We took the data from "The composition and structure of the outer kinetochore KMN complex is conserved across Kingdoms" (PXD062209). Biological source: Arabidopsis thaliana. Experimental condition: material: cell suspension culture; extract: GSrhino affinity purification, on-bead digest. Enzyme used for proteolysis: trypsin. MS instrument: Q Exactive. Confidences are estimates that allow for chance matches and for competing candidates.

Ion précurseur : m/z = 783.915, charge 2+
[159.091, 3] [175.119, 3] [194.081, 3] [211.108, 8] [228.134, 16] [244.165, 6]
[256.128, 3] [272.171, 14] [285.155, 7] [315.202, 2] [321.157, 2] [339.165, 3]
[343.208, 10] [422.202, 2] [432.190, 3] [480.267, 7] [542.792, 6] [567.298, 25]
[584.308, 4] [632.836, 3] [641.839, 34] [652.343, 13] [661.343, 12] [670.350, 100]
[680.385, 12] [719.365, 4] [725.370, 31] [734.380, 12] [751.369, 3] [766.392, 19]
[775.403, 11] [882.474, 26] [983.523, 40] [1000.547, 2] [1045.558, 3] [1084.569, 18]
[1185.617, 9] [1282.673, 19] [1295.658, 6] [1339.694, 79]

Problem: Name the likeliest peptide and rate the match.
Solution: VQGPTTTTTISHAPR
P(correct): 99%

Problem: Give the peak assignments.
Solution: y13++ (670.350), y13 (1339.694), y9 (983.523), y12++ (641.839), y14-H2O++ (725.370), y8 (882.474), y5 (567.298), y12 (1282.673), y10 (1084.569), b2 (228.134), y2 (272.171), y14++ (734.380), y13-H2O++ (661.343), y6 (680.385), prec-NH3++ (775.403), y3 (343.208), y11 (1185.617), b2-NH3 (211.108), b3 (285.155), y4 (480.267), b13 (1295.658), y10++ (542.792), b6 (584.308), internal GPT (256.128), y12-H2O++ (632.836), y1 (175.119)

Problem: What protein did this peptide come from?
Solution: Ethylene-responsive transcription factor ERF113 (ERF113, Q9LYU3), residues 98 to 112; the same sequence is also encoded elsewhere (other genes: 2).